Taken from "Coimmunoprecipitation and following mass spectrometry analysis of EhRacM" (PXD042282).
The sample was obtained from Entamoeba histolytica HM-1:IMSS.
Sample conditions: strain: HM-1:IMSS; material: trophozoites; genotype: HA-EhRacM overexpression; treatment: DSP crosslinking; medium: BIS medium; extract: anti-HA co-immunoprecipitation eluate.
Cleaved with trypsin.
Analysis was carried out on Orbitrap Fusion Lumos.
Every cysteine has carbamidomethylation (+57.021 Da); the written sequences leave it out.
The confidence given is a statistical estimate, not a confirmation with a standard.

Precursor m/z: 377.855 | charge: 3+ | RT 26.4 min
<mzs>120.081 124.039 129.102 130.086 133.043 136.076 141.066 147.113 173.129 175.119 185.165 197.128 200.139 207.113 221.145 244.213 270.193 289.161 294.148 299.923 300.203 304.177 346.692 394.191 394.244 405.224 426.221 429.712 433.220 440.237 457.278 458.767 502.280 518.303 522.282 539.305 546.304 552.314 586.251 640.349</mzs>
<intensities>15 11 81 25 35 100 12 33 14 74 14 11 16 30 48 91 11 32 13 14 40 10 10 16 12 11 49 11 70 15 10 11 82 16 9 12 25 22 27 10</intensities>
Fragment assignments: 175.12 -> y1 +R, 289.16 -> y2 +N, 426.22 -> y3 +H, 586.25 -> y4 +C, 304.18 -> b2 +RF, 433.22 -> b3 +E, 546.30 -> b4 +I, 405.22 -> a3, 120.08 -> Imm-F, 133.04 -> Imm-C(cam)
Plausible peptides:
* RFEICHNR, probability 99%
Mods: only the fixed ones
Calculated mass: 1130.5403 Da
Intensity explained: 30%
Bonds covered: 6 of 7
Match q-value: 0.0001
Protein match: SH3 domain protein (EHI_187770, C4M9I2)
Protein positions: 129-136
Taxon: Entamoeba histolytica
Neutral mass: 1130.543 Da
Order taken from the database: R1-F2